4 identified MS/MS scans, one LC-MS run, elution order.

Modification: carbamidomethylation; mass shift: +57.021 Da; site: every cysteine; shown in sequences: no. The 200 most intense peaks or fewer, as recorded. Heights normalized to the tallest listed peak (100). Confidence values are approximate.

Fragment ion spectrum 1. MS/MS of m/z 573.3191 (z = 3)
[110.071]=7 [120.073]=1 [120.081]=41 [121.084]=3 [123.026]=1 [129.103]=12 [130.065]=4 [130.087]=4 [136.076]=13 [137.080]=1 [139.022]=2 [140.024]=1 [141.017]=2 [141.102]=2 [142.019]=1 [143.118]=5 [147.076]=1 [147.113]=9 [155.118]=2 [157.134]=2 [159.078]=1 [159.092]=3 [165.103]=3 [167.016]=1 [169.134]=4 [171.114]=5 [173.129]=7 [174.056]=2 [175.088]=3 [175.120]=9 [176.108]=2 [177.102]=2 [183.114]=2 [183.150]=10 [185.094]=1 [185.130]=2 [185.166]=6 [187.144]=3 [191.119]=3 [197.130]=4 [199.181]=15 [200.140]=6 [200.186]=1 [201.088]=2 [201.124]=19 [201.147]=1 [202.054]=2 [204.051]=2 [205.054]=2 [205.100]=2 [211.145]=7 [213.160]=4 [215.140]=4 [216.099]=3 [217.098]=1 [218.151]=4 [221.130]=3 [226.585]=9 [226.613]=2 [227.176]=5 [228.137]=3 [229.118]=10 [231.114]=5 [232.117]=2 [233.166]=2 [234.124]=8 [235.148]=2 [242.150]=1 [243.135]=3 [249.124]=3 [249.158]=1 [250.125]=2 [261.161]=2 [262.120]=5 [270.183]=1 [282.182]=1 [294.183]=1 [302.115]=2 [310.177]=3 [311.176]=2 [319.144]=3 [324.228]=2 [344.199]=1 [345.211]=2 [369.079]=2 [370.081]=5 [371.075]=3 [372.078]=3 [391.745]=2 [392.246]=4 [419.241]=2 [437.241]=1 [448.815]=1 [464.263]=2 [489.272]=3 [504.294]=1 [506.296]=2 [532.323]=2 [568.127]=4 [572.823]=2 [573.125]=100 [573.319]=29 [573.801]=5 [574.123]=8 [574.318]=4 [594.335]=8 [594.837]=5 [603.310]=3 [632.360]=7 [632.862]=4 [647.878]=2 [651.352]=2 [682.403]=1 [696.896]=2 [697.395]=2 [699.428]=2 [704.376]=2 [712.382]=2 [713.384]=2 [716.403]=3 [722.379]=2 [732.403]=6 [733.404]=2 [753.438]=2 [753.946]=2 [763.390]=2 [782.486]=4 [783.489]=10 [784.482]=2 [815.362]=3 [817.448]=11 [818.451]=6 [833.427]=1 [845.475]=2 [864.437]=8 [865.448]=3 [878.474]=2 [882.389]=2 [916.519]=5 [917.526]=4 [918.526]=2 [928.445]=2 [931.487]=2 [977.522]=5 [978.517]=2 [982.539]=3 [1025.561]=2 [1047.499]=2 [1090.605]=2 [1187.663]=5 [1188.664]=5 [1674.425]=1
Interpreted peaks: 175.12 (y1 +R); 763.39 (y6); 864.44 (y7 +T); 977.52 (y8 +L); 489.27 (y8 2+); 1090.61 (y9 +L); 1187.66 (y10 +P); 594.34 (y10 2+); 262.12 (b2 +NF); 319.14 (b3 +G); 302.12 (b3-NH3); 234.12 (a2); 573.32 (precursor 3+); 270.18 (internal GLV); 324.23 (internal PLL); 120.08 (immonium F); 121.08 (immonium F isotope); 594.84 (y10 2+ isotope); 865.45 (y7 isotope); 978.52 (y8 isotope); 1188.66 (y10 isotope)
Proposed peptide: NFGLVPLLTMNNTKR (99%)
Taxon: Arabidopsis thaliana
Stretches of unproven order: N1-F2, L4-V5, M10-K14

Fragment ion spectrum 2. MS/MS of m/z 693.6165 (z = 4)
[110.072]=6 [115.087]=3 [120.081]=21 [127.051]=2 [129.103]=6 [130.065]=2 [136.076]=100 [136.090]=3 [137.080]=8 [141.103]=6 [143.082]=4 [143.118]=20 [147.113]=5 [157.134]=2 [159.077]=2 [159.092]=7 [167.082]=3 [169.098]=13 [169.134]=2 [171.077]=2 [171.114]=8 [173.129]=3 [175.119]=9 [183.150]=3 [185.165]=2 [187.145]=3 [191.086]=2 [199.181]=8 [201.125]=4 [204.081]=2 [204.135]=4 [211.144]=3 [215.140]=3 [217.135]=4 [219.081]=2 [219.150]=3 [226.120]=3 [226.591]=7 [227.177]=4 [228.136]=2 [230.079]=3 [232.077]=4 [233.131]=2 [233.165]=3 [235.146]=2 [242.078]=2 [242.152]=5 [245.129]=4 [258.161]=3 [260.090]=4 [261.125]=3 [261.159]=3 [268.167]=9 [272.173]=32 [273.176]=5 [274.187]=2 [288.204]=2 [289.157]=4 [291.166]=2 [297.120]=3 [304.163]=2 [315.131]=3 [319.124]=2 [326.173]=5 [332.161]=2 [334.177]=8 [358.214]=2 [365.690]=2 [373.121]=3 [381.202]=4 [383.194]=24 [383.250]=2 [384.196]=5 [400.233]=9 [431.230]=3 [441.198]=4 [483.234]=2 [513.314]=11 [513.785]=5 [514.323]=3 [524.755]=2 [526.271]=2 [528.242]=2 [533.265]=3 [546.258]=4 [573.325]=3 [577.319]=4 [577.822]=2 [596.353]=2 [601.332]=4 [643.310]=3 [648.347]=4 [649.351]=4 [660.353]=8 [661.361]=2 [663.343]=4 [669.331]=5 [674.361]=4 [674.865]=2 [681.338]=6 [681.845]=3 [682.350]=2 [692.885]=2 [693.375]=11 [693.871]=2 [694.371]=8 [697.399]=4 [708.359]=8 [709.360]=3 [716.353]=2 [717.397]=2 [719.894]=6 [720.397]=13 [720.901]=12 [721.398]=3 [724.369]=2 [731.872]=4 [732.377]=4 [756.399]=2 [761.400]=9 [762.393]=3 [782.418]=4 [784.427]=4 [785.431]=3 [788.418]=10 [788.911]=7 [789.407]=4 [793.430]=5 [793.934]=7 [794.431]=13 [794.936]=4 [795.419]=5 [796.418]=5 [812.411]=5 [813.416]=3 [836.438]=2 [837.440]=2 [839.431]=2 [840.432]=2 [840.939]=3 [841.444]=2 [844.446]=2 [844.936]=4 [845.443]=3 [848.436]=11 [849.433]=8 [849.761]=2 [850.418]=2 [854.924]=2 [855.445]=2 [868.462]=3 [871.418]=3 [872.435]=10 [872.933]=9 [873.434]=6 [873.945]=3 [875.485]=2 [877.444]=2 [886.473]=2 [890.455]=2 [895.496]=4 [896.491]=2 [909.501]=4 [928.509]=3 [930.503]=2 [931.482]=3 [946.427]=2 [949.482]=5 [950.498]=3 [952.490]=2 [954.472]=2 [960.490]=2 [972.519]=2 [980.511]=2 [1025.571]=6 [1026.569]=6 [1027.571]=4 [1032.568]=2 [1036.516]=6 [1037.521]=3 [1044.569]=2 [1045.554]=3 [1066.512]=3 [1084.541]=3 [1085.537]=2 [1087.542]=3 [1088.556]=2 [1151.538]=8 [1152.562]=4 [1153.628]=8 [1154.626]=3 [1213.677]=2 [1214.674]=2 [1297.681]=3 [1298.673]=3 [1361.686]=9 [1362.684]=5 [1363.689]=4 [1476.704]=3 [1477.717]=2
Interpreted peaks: 175.12 (y1 +R); 304.16 (y2 +E); 669.33 (y5 +HVE); 782.42 (y6 +L); 895.50 (y7 +L); 1032.57 (y8 +H); 573.33 (y9 2+ +L); 674.36 (y11 2+ +SD); 731.87 (y12 2+ +D); 788.42 (y13 2+ +L); 844.94 (y14 2+ +I); 952.49 (y16 2+ +NT); 868.46 (b7); 756.40 (b13 2+); 383.19 (y6-NH3 2+); 836.44 (y14-NH3 2+); 886.47 (y15-H2O 2+); 1036.52 (y18-NH3 2+); 483.23 (b8-NH3 2+); 1066.51 (b9-NH3); 533.27 (b9-H2O 2+); 258.16 (a2); 110.07 (immonium H); 120.08 (immonium F); 159.09 (immonium W); 674.87 (y11 2+ isotope); 732.38 (y12 2+ isotope); 845.44 (y14 2+ isotope)
Proposed peptide: WVFHIGQNTILDSDLHLLHVEER (90%)
Stretches of unproven order: W1-Q7, N8-T9, H19-E21

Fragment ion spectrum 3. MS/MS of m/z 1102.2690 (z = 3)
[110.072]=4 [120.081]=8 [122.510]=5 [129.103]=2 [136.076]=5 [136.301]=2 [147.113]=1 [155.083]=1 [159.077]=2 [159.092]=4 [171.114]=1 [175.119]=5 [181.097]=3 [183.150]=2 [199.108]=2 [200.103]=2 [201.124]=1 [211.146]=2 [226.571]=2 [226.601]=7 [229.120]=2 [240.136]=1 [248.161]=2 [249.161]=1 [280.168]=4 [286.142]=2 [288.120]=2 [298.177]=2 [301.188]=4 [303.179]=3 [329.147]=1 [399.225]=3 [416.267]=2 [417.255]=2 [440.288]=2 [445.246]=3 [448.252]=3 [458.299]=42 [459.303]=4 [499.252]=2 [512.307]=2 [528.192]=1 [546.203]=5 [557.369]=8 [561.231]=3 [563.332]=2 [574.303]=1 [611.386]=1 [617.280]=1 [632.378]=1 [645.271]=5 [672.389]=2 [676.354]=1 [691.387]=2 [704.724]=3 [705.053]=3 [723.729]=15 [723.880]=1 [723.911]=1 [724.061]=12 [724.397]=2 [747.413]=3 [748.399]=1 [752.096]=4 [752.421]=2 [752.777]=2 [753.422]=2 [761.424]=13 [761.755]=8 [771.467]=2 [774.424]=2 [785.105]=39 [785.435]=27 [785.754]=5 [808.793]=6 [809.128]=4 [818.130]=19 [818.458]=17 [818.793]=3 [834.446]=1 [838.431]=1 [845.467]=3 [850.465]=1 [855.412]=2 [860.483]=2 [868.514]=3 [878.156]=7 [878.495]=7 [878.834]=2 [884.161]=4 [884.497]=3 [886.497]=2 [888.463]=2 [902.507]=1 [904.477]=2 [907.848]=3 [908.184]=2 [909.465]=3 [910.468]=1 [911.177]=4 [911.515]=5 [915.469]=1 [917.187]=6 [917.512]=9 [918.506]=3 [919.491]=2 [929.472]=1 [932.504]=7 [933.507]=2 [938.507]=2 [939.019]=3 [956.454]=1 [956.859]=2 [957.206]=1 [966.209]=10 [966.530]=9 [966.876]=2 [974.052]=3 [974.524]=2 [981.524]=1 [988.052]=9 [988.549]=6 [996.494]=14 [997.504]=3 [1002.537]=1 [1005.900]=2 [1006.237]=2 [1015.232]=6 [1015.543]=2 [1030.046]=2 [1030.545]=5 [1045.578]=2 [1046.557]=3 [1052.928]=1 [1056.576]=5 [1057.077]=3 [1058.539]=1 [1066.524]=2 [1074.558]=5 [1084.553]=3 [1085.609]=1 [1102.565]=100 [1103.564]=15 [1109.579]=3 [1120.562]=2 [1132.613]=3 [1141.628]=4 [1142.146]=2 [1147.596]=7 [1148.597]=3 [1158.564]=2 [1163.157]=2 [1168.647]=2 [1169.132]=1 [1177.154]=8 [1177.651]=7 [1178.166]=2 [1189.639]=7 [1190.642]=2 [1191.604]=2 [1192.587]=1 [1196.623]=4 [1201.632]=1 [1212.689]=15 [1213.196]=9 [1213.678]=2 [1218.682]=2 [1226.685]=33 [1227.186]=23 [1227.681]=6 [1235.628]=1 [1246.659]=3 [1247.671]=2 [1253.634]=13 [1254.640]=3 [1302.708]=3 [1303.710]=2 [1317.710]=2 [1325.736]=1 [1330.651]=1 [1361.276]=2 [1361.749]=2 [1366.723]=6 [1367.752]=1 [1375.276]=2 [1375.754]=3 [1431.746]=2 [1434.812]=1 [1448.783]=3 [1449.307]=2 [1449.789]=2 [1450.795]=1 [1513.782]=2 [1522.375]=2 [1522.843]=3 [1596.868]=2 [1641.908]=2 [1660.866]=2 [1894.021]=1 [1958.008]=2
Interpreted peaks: 175.12 (y1 +R); 448.25 (y4 +ATT); 632.38 (y6 +AI); 860.48 (y8 +ID); 1046.56 (y10 +EG); 1147.60 (y11 +T); 574.30 (y11 2+); 1246.66 (y12 +V); 1317.71 (y13 +A); 1431.75 (y14 +N); 1084.55 (y20 2+); 171.11 (b2 +AV); 286.14 (b3 +D); 399.23 (b4 +L); 512.31 (b5 +I); 868.51 (b8 +VKE); 1030.05 (b19 2+); 136.08 (immonium Y); 1148.60 (y11 isotope); 1247.67 (y12 isotope)
Proposed peptide: AVDLIVKEPATLLEYSMNAVTEGIDAIATTR (90%)
Stretches of unproven order: A1-V2, V6-E8, P9-T11, L12-M17, E22-G23, I24-D25, A26-I27, A28-T30

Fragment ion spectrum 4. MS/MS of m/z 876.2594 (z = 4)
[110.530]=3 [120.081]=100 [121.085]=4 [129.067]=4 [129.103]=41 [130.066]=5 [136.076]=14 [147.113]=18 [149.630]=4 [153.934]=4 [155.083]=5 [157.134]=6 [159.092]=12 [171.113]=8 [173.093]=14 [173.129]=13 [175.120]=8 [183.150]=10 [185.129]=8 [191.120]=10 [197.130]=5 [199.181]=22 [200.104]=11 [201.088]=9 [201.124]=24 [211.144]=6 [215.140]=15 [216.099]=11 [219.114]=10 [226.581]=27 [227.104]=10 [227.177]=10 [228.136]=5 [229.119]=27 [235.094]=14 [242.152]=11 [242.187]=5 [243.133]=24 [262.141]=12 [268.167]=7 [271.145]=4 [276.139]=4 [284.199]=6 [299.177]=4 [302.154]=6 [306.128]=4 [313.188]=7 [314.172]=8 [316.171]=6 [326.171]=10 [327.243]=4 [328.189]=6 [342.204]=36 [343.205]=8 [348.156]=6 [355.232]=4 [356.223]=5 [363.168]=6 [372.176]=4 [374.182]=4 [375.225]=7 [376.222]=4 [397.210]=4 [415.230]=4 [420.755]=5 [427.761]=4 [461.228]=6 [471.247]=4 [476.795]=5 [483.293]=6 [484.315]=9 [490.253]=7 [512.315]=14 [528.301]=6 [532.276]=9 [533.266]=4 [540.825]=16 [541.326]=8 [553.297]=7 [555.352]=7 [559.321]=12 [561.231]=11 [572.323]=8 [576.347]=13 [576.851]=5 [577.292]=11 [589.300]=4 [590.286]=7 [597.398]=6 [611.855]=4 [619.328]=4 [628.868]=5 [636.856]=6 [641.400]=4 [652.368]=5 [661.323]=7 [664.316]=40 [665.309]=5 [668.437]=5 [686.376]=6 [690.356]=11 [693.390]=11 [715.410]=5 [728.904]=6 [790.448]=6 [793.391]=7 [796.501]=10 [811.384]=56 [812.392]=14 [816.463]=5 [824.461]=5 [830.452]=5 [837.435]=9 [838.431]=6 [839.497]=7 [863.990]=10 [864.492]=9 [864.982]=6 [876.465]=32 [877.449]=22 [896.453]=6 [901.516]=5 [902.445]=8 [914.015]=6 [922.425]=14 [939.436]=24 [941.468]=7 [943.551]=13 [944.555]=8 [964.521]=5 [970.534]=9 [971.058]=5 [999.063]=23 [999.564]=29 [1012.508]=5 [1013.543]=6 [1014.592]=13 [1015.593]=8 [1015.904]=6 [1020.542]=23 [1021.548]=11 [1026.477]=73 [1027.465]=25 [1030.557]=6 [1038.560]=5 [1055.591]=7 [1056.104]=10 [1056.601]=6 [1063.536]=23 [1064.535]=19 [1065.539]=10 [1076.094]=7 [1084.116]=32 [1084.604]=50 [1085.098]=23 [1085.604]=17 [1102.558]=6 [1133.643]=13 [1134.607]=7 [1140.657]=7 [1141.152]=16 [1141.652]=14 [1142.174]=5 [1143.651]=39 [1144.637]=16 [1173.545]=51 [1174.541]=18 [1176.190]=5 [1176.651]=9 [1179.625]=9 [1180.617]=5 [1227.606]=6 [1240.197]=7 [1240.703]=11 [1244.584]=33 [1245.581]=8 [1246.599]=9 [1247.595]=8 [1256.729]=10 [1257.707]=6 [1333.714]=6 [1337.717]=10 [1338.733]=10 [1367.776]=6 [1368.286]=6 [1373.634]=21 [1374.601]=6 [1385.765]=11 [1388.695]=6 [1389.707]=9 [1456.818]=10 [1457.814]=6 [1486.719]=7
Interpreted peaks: 147.11 (y1 +K); 790.45 (y15 2+); 863.99 (y16 2+ +F); 970.53 (y18 2+ +NV); 999.06 (y19 2+ +G); 1055.59 (y20 2+ +I); 1084.12 (y21 2+ +G); 1140.66 (y22 2+ +I); 1176.19 (y23 2+ +A); 1240.20 (y25 2+ +GA); 1367.78 (y28 2+ +ALA); 227.18 (b2 +LI); 284.20 (b3 +G); 355.23 (b4 +A); 483.29 (b6 +GA); 839.50 (b10); 129.10 (y1-H2O); 201.12 (y2-NH3); 199.18 (a2); 327.24 (a4); 120.08 (immonium F); 121.09 (immonium F isotope); 864.49 (y16 2+ isotope); 999.56 (y19 2+ isotope); 1141.15 (y22 2+ isotope); 1141.65 (y22 2+ 2nd isotope); 1240.70 (y25 2+ isotope); 1368.29 (y28 2+ isotope)
Proposed peptide: LIGAGAATIALAGAAIGIGNVFSSLIHSVARNPSLAK (90%)
Taxon: Arabidopsis thaliana
Stretches of unproven order: G5-A6, A7-I9, L11-A12, G13-A14, N20-V21, S23-A36
Likely co-fragmented peptide: LKLELAQFAELEAFSQFSSDLDK, charge 3, m/z 877.12; its peaks: 242.19 (b2); 262.14 (y2); 375.23 (y3); 484.32 (b4); 490.25 (y4); 597.40 (b5); 664.32 (y6); 668.44 (b6); 796.50 (b7); 811.38 (y7); 1026.48 (y9); 1143.65 (b10); 1173.55 (y10); 1244.58 (y11); 1256.73 (b11); 1373.63 (y12); 1456.82 (b13); 1486.72 (y13)

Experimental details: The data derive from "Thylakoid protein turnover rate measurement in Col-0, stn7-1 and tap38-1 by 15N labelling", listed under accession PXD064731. organism=Arabidopsis thaliana. The sample: strain: Col-0; genotype: wild type; treatment: 15N metabolic labelling. Digestion enzyme: trypsin. The instrument in this experiment was Orbitrap Exploris 240; ions were fragmented by HCD.